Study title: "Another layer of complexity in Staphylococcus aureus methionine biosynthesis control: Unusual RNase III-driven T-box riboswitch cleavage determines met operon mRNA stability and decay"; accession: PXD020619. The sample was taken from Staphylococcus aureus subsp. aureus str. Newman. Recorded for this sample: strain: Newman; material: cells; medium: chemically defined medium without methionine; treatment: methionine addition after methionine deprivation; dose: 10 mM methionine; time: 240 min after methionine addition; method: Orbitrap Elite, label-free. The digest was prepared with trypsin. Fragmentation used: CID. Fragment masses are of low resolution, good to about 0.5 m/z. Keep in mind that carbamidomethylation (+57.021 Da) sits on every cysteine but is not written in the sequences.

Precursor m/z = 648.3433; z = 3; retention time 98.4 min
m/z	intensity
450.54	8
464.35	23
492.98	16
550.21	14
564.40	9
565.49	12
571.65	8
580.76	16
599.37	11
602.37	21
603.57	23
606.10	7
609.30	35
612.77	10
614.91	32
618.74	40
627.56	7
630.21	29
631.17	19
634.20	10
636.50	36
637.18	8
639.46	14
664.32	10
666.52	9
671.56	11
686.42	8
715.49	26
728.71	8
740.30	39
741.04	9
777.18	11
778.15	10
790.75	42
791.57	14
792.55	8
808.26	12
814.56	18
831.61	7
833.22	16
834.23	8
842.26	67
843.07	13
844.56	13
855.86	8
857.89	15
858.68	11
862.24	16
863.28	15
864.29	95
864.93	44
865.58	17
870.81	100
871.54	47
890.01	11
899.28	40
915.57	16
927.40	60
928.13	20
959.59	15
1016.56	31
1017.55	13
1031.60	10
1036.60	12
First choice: LRTEGEQLGDELNDLIK
Certainty: low, 50%
Other contenders: LRTEGEQLGDEINDLIK, low, 50%
These differ only by I and L, which have the same mass.
Fragment matches (top candidate):
b8++: 464.35
b9++: 492.98
b10++: 550.21
y10++: 565.49
y5: 602.37
b11++: 614.91
b12++: 671.56
b6: 686.42
y6: 715.49
b13++: 728.71
b15++: 842.26
y7: 844.56
b16++: 899.28
y16++: 915.57
b8: 927.40
y8: 959.59
y9: 1016.56
y9 iso1: 1017.55